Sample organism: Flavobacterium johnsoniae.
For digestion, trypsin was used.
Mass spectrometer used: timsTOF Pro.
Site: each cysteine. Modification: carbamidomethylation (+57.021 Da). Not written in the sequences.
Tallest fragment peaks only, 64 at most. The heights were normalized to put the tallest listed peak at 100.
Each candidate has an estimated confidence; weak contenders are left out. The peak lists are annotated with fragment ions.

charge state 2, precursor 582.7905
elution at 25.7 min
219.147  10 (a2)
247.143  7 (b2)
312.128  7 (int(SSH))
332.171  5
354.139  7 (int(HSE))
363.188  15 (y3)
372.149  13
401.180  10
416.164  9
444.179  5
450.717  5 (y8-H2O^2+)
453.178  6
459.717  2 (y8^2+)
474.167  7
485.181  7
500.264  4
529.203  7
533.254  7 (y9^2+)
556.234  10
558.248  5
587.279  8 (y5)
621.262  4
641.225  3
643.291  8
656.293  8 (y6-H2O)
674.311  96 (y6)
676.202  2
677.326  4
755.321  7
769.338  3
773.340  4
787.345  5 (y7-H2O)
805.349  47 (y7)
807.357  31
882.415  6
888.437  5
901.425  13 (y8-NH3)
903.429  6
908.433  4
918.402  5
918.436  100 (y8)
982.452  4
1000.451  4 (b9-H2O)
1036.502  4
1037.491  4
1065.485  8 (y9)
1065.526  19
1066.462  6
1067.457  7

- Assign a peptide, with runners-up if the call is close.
  VFLMSSHSEK (99%)

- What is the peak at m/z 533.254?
  m/z: 533.254 | Ion: y9^2+ | Description: the last 9 residues (FLMSSHSEK), charge 2+

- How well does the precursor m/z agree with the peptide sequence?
  Calc. m/z 582.7895, error +1.7 ppm.